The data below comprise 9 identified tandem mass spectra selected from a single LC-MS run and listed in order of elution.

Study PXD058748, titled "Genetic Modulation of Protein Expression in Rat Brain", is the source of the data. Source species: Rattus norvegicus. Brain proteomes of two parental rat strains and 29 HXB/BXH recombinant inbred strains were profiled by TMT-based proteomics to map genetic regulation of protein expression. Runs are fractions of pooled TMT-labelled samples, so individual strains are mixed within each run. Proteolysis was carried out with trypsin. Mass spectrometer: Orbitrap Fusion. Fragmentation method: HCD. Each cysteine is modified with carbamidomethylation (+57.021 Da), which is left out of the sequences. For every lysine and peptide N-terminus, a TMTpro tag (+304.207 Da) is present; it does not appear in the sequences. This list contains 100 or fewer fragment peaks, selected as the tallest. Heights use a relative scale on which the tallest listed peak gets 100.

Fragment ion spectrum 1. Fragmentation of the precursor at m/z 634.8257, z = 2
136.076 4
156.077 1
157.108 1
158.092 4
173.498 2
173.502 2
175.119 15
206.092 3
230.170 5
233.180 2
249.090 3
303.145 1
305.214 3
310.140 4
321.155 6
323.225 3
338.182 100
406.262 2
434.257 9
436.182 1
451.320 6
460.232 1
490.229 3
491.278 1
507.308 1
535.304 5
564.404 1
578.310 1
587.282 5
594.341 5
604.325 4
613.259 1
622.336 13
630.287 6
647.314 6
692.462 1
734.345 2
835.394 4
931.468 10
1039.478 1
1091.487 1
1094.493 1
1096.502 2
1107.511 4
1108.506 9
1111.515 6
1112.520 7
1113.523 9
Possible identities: {"ETSPPDYR": 0.98}
Formula: C49[13C]7H86N12[15N]2O19; Measured neutral mass: 1267.637 Da
Explained peaks: {"Y immonium": 136.076, "y1-H2O": 157.108, "y1-NH3": 158.092, "y1": 175.119, "intact tag": 305.214, "int. PPD": 310.140, "y2-NH3": 321.155, "y2": 338.182, "a1": 406.262, "b1": 434.257, "y3-NH3": 436.182, "a2": 507.308, "b2": 535.304, "a3": 594.341, "b3-H2O": 604.325, "b3": 622.336, "y5-NH3": 630.287, "y5": 647.314, "y6": 734.345, "y7": 835.394, "b6": 931.468}

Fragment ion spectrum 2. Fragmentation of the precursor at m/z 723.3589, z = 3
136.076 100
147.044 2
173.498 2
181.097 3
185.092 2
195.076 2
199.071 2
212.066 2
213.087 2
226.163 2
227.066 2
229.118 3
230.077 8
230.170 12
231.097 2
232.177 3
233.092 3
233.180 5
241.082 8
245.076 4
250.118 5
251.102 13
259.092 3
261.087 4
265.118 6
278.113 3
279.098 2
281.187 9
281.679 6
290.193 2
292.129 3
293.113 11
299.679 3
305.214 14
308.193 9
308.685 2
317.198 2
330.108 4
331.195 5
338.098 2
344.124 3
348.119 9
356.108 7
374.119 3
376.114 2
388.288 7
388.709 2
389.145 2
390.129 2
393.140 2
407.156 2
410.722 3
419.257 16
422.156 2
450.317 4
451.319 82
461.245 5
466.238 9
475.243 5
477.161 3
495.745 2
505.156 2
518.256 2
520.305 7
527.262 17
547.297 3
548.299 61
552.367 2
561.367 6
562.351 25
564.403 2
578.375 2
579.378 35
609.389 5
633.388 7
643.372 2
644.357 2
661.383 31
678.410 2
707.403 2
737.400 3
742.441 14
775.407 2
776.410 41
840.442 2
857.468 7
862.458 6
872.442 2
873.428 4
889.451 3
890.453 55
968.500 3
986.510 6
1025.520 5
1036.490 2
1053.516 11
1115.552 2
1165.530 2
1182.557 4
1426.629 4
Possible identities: {"NEIDNYEEDYQK": 0.99}
Formula: C82[13C]14H144N18[15N]4O34; Source protein: Spectrin beta chain (Sptbn1, A6JQC5); Measured neutral mass: 2167.055 Da
Explained peaks: {"Y immonium": 136.076, "y1^2+": 226.163, "int. ED-H2O": 227.066, "int. ID": 229.118, "int. DN": 230.077, "int. EE-CO": 231.097, "int. EE-H2O": 241.082, "int. ED": 245.076, "int. NY-CO": 250.118, "int. DY-CO": 251.102, "int. EE": 259.092, "int. YE-CO": 265.118, "int. NY": 278.113, "int. DY": 279.098, "y2-NH3^2+": 281.679, "y2^2+": 290.193, "int. YQ": 292.129, "int. YE": 293.113, "intact tag": 305.214, "int. EED-H2O": 356.108, "int. EED": 374.119, "int. NYE-H2O": 389.145, "int. DNY": 393.140, "int. NYE": 407.156, "b1": 419.257, "int. YEE": 422.156, "y1": 451.319, "a2": 520.305, "b2": 548.299, "y2-H2O": 561.367, "y2-NH3": 562.351, "y2": 579.378, "a3": 633.388, "b3-H2O": 643.372, "b3-NH3": 644.357, "b3": 661.383, "y3": 742.441, "b4": 776.410, "y4-NH3": 840.442, "y4": 857.468, "a5": 862.458, "b5-H2O": 872.442, "b5-NH3": 873.428, "b5": 890.453, "y5-H2O": 968.500, "y5": 986.510, "a6": 1025.520, "b6-NH3": 1036.490, "b6": 1053.516, "y6": 1115.552, "b7-NH3": 1165.530, "b7": 1182.557, "b9": 1426.629}

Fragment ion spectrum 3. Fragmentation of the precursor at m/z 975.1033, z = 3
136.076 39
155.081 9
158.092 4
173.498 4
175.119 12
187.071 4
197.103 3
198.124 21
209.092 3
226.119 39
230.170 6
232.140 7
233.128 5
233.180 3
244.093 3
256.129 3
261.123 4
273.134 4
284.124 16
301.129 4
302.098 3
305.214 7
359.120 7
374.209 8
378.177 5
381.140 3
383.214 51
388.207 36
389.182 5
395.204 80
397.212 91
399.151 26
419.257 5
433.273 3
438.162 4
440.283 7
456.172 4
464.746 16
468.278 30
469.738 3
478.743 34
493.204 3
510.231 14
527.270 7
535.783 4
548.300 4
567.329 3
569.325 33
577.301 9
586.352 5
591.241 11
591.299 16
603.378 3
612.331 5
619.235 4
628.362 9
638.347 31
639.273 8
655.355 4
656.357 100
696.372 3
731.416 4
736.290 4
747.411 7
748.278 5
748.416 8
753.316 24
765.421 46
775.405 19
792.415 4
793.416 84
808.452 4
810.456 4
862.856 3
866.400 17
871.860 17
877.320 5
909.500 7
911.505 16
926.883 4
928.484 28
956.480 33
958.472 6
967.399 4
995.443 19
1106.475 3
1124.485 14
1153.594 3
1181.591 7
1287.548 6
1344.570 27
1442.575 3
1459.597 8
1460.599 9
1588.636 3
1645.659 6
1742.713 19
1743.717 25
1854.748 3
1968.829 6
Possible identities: {"YTSHYPQPGEDGYEEINEDYGR": 0.99}
Formula: C122[13C]7H180N30[15N]2O46; Source protein: Solute carrier family 35 member G2 (Slc35g2, Q5M7A3); Measured neutral mass: 2922.288 Da
Explained peaks: {"Y immonium": 136.076, "int. PG": 155.081, "y1-NH3": 158.092, "y1": 175.119, "int. GE": 187.071, "int. PQ-CO": 198.124, "int. PQ": 226.119, "y2": 232.140, "int. YP-CO": 233.128, "int. NE": 244.093, "int. YP": 261.123, "int. HY-CO": 273.134, "int. PGE": 284.124, "int. HY": 301.129, "int. GED": 302.098, "intact tag": 305.214, "int. NED": 359.120, "y3-NH3": 378.177, "b4-H2O^2+": 388.207, "int. YPQ": 389.182, "y3": 395.204, "b4^2+": 397.212, "int. PGED": 399.151, "a1": 440.283, "int. PGEDG": 456.172, "b1": 468.278, "b5-H2O^2+": 469.738, "b5^2+": 478.743, "y4-NH3": 493.204, "y4": 510.231, "b6^2+": 527.270, "b2": 569.325, "b7^2+": 591.299, "int. PGEDGY": 619.235, "a3": 628.362, "b3-H2O": 638.347, "y5": 639.273, "b3": 656.357, "y6-NH3": 736.290, "y6": 753.316, "a4": 765.421, "b4-H2O": 775.405, "b4": 793.416, "y15-H2O^2+": 862.856, "y7": 866.400, "y15^2+": 871.860, "y16-H2O^2+": 926.883, "a5": 928.484, "b5": 956.480, "y8": 995.443, "y9-H2O": 1106.475, "y9": 1124.485, "a7": 1153.594, "b7": 1181.591, "y10": 1287.548, "y11": 1344.570, "y12-NH3": 1442.575, "y12": 1459.597, "y12 M+1": 1460.599, "y13": 1588.636, "y14": 1645.659, "y15": 1742.713, "y15 M+1": 1743.717}

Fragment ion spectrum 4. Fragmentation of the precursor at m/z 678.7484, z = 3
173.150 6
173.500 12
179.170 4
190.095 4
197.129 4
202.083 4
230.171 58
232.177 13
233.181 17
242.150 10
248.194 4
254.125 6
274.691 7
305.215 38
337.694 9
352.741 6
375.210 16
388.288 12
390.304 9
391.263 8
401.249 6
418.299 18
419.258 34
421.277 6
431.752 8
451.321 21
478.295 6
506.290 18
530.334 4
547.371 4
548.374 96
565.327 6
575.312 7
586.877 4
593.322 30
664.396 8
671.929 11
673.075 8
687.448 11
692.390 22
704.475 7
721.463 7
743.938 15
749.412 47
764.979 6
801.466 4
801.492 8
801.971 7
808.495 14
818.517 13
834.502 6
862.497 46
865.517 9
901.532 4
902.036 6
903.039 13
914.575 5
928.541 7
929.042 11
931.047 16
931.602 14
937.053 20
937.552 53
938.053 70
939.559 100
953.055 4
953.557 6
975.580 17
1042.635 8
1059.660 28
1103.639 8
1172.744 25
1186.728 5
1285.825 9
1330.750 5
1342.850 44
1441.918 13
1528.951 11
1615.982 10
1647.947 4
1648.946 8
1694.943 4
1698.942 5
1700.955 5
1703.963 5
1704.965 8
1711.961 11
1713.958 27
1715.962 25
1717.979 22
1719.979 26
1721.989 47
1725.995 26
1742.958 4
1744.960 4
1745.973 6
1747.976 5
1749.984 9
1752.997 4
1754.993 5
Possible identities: {"NSSVGLIQLNRPK": 0.99}
Formula: C77[13C]14H158N22[15N]4O25; Source protein: Enoyl-CoA hydratase, mitochondrial (Echs1, P14604); Measured neutral mass: 2033.223 Da
Explained peaks: {"int. IQ": 242.150, "y2^2+": 274.691, "intact tag": 305.215, "y3^2+": 352.741, "a1": 391.263, "y4-NH3^2+": 401.249, "b1": 419.258, "y1": 451.321, "a2": 478.295, "b2": 506.290, "y6^2+": 530.334, "y2": 548.374, "a3": 565.327, "b3-H2O": 575.312, "y7^2+": 586.877, "b3": 593.322, "a4": 664.396, "y9^2+": 671.929, "precursor-NH3^3+": 673.075, "y3-NH3": 687.448, "b4": 692.390, "y3": 704.475, "y10^2+": 721.463, "b11^2+": 743.938, "b5": 749.412, "y11^2+": 764.979, "y4-NH3": 801.492, "y12^2+": 808.495, "y4": 818.517, "a6": 834.502, "b6": 862.497, "y5-NH3": 914.575, "y5": 931.602, "b7": 975.580, "y6-NH3": 1042.635, "y6": 1059.660, "b8": 1103.639, "y7": 1172.744, "y8": 1285.825, "y9": 1342.850, "y10": 1441.918, "y11": 1528.951, "y12": 1615.982}

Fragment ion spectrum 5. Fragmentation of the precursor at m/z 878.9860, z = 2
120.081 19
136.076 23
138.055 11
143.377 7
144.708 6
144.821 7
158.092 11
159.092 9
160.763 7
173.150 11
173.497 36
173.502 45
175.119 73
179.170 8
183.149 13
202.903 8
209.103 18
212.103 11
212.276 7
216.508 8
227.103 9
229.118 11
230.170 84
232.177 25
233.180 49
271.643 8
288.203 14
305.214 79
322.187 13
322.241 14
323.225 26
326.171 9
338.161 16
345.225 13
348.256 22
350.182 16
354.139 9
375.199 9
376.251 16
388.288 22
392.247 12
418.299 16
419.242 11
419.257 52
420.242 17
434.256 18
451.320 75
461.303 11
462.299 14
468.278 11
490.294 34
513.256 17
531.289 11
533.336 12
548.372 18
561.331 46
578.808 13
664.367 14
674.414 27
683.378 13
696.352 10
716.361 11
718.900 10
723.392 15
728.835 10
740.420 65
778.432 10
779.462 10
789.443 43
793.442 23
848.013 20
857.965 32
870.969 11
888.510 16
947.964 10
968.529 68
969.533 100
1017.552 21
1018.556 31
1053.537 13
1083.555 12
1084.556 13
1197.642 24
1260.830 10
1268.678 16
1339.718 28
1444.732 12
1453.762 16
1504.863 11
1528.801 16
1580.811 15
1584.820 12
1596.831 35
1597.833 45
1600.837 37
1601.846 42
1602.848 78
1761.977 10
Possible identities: {"NAALDVEPIHAFR": 0.99}
Formula: C73[13C]7H126N20[15N]2O22; Measured neutral mass: 1755.957 Da
Explained peaks: {"F immonium": 120.081, "y1-NH3": 158.092, "y1": 175.119, "intact tag": 305.214, "y2": 322.187, "int. VEP": 326.171, "int. PIHA": 419.242, "b1": 419.257, "a2": 462.299, "b2": 490.294, "y4-NH3": 513.256, "a3": 533.336, "b3": 561.331, "b4": 674.414, "y6-NH3": 723.392, "y6": 740.420, "b5": 789.443, "b6": 888.510, "y8": 968.529, "b7": 1017.552, "y9": 1083.555, "y9 M+1": 1084.556}

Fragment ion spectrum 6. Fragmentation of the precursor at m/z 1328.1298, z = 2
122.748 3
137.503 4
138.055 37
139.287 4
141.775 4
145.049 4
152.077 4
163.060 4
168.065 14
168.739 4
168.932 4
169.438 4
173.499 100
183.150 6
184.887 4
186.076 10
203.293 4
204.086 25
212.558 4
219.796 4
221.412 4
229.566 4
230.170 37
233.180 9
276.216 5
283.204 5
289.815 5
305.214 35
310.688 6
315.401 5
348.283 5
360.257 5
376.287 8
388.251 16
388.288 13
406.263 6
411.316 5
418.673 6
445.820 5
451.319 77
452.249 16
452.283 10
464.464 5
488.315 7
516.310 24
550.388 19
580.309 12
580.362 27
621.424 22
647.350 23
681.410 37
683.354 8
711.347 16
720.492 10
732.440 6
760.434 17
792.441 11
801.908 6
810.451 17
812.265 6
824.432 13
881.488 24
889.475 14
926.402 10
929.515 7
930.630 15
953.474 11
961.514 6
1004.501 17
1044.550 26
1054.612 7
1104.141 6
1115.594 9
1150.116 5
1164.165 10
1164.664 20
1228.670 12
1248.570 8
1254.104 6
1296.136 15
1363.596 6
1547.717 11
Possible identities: {"M(ox)QMLEDEDDLAYAETEK": 0.99}
Formula: C100[13C]14H181N21[15N]4O42S2; Source protein: Cytoplasmic dynein 1 heavy chain 1 (Dync1h1, P38650); Measured neutral mass: 2654.245 Da
Explained peaks: {"intact tag": 305.214, "y1": 451.319, "b1": 452.249, "b2-CH4SO": 516.310, "b2": 580.309, "y2": 580.362, "b3-CH4SO": 647.350, "y3": 681.410, "a3": 683.354, "b3": 711.347, "b4-CH4SO": 760.434, "y4-H2O": 792.441, "y4": 810.451, "b4": 824.432, "y5": 881.488, "b5-CH4SO": 889.475, "b5": 953.474, "b6-CH4SO": 1004.501, "y6": 1044.550, "y7": 1115.594, "y8": 1228.670, "b8-CH4SO": 1248.570, "precursor-CH4SO^2+": 1296.136, "b9-CH4SO": 1363.596, "b11-CH4SO": 1547.717}

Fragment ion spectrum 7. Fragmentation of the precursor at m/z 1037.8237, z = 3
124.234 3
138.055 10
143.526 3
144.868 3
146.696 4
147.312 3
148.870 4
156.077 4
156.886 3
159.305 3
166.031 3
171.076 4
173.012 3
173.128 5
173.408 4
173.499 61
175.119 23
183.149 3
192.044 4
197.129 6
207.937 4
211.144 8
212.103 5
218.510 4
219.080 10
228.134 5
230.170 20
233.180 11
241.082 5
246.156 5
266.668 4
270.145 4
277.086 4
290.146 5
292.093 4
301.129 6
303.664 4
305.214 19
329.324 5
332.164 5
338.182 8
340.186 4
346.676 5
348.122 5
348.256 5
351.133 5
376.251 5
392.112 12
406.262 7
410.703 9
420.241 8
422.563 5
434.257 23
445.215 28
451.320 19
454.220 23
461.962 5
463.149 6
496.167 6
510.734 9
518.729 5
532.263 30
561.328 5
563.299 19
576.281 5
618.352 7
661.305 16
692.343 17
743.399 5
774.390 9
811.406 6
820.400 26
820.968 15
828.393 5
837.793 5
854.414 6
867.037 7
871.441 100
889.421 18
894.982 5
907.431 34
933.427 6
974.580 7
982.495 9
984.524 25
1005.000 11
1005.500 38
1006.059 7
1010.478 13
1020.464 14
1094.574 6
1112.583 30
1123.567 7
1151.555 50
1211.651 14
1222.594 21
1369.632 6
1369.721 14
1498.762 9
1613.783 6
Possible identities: {"EEEQSMLAM(ox)EDEGTVQLPLEGHYR": 0.99}
Formula: C125[13C]7H208N32[15N]2O48S2; Source protein: Sodium-driven chloride bicarbonate exchanger (Slc4a10, Q80ZA5); Measured neutral mass: 3110.449 Da
Explained peaks: {"y1": 175.119, "int. LP-CO": 183.149, "int. LP": 211.144, "int. SM": 219.080, "int. VQ": 228.134, "int. M(ox)E": 277.086, "int. HY": 301.129, "intact tag": 305.214, "int. SML": 332.164, "y2": 338.182, "int. PLE": 340.186, "int. AM(ox)E": 348.122, "int. M(ox)ED": 392.112, "a1": 406.262, "b1": 434.257, "int. AM(ox)ED": 463.149, "y4": 532.263, "b2": 563.299, "y5": 661.305, "b3": 692.343, "y6": 774.390, "b4": 820.400, "y7-NH3": 854.414, "y7": 871.441, "b5-H2O": 889.421, "b5": 907.431, "y8": 984.524, "b6-H2O": 1020.464, "y9-H2O": 1094.574, "y9": 1112.583, "a7": 1123.567, "b7": 1151.555, "y10": 1211.651, "b8": 1222.594, "b9": 1369.632, "y12": 1369.721, "y13": 1498.762, "y14": 1613.783}

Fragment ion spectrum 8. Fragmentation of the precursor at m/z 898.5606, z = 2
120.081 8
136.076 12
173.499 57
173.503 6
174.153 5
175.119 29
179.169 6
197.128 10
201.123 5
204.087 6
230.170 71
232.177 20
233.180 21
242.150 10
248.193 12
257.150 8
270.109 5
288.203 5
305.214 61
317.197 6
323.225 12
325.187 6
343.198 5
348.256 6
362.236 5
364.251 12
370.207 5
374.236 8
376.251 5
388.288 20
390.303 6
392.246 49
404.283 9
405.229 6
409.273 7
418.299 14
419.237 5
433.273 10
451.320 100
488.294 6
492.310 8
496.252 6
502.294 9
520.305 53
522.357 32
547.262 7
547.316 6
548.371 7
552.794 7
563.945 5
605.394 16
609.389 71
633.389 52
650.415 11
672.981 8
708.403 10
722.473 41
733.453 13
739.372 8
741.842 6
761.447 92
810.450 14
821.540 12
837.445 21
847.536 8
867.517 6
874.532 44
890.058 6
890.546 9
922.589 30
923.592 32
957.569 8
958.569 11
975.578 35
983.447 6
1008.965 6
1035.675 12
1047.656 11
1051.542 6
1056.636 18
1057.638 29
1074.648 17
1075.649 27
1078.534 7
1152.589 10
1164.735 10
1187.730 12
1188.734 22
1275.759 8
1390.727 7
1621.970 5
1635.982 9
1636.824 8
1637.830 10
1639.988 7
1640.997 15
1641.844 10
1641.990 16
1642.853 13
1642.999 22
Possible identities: {"SQLQITVISAK": 0.99}
Formula: C68[13C]14H144N16[15N]4O23; Source protein: E3 ubiquitin-protein ligase (Itch, A0A0G2K9T1); Measured neutral mass: 1795.107 Da
Explained peaks: {"int. TV": 201.123, "int. QL": 242.150, "intact tag": 305.214, "int. QIT-H2O": 325.187, "int. QIT": 343.198, "a1": 364.251, "int. QLQ": 370.207, "b1": 392.246, "y1": 451.320, "a2": 492.310, "b2-H2O": 502.294, "b2": 520.305, "y2": 522.357, "a3": 605.394, "y3": 609.389, "b3": 633.389, "y4": 722.473, "a4": 733.453, "b4": 761.447, "y5": 821.540, "b5": 874.532, "y6": 922.589, "y6 M+1": 923.592, "b6-H2O": 957.569, "b6": 975.578, "y7": 1035.675, "b7-H2O": 1056.636, "b7": 1074.648, "b8": 1187.730}

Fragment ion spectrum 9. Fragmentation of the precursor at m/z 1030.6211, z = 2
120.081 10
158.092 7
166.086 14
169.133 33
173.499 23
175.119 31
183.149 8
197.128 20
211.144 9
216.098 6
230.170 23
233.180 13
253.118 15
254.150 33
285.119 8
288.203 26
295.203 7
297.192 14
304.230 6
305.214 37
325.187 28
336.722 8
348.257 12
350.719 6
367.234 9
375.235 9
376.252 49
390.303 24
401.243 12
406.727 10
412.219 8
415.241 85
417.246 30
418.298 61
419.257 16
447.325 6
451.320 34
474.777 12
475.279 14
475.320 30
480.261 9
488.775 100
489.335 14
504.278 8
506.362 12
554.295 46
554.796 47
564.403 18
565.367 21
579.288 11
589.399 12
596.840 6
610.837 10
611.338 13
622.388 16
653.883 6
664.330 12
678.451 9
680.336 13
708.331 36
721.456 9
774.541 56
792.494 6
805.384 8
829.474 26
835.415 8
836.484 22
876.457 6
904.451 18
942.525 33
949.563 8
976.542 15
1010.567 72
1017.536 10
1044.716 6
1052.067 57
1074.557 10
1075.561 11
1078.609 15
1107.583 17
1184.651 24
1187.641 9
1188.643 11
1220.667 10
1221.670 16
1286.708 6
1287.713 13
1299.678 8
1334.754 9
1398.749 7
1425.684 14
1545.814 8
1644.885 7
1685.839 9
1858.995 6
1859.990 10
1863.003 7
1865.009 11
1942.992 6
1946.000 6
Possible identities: {"NCEPVIGLVPILK": 0.90}
Formula: C82[13C]14H164N18[15N]4O24S; Source protein: Small ribosomal subunit protein uS7m (Mrps7, Q5I0K8); Measured neutral mass: 2059.228 Da
Explained peaks: {"intact tag": 305.214, "b1": 419.257, "y1": 451.320, "y2": 564.403, "b2": 579.288, "a3": 680.336, "b3": 708.331, "y4": 774.541, "b4": 805.384, "a5": 876.457, "b5": 904.451, "b6": 1017.536, "b7": 1074.557, "b7 M+1": 1075.561, "b8": 1187.641, "b8 M+1": 1188.643, "b9": 1286.708}